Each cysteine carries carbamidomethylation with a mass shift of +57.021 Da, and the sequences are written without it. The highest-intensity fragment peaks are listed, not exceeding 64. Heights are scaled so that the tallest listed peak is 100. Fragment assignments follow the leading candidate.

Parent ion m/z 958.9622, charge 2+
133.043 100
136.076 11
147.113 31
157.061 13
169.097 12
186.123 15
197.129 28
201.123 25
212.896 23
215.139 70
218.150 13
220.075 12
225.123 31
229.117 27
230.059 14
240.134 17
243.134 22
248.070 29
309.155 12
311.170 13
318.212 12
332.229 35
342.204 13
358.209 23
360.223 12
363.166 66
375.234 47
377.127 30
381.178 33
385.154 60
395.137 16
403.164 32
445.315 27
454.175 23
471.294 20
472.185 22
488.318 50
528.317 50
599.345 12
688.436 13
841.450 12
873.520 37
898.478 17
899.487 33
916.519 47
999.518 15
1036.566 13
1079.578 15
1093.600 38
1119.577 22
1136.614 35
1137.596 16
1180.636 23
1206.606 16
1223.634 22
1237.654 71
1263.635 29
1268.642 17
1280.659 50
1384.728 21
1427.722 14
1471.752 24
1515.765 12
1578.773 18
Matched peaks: y1 +K at 147.113, y2 +K(carb) at 318.212, y3 +G at 375.234, y4 +L at 488.318, y6 +SI at 688.436, y9 +GGN at 916.519, y10 +Y at 1079.578, y11 +G at 1136.614, y12 +S at 1223.634, y13 +G at 1280.659, y14 +F at 1427.722, b2 +EI at 243.134, b3 +C at 403.164, y3-NH3 at 358.209, y4-NH3 at 471.294, y9-NH3 at 899.487, y11-NH3 at 1119.577, y12-NH3 at 1206.606, y13-NH3 at 1263.635, b2-H2O at 225.123, b3-H2O at 385.154, b4-H2O at 472.185, a2 at 215.139, int(SI) at 201.123, int(CS-CO) at 220.075, int(CS-H2O) at 230.059, int(CS) at 248.070, int(CSF-H2O) at 377.127, int(CSF) at 395.137, imm. C(cam) at 133.043, imm. Y at 136.076
Top candidate: EICSFGSGYGGNSILGK(carb)K
Probability correct: 80%
Competing matches: EICSFGSGYGGNSLLGK(carb)K (10%)

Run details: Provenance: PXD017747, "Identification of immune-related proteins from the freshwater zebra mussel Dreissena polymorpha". The sample originates from Dreissena polymorpha. The digesting enzyme was trypsin. The spectra were recorded on Q Exactive HF.